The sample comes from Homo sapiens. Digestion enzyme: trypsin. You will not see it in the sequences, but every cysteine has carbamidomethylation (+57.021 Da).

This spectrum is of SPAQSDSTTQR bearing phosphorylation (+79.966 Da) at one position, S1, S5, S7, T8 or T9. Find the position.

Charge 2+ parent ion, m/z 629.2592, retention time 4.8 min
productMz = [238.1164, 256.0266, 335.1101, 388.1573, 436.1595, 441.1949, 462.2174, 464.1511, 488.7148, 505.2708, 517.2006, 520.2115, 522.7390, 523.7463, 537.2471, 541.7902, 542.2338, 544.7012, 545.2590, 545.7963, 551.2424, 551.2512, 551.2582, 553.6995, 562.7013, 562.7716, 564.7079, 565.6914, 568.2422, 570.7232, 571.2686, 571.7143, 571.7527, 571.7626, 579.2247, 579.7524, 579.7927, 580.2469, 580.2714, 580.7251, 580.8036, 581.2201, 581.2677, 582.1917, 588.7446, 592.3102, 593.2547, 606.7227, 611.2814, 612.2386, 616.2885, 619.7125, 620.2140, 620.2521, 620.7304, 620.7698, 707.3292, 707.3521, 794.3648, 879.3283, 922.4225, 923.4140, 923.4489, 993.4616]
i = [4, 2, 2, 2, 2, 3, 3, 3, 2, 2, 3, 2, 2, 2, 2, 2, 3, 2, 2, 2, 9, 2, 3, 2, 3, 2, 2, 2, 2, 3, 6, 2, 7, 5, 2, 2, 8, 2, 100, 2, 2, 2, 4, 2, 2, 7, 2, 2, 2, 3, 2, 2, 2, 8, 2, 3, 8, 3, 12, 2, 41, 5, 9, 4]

The modification is placed on S1, which gives S[Phospho]PAQSDSTTQR. y7+ at 794.3648, y8+ at 922.4225 and y9+ at 993.4616 can be explained by S1 but not by S5. y6+ at 707.3292, y7+ at 794.3648 and y8+ at 922.4225 will fit S1 but will not fit S7. The modification must be on S1, not on T8, to fit y6+ at 707.3292, y7+ at 794.3648 and y8+ at 922.4225.

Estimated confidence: near certain
Fragment matches: precursor-H3PO4++ = 580.27 | y8+ = 922.42 | y7+ = 794.36 | y6+ = 707.33 | precursor-H2O++ = 620.25 | y5+ = 592.31 | y9+ = 993.46 | b3-H3PO4+ = 238.12 | b4+ = 464.15 | y4+ = 505.27 | a4+ = 436.16 | y9-NH3++ = 488.71 | y10-NH3++ = 537.25 | b6-H3PO4+ = 568.24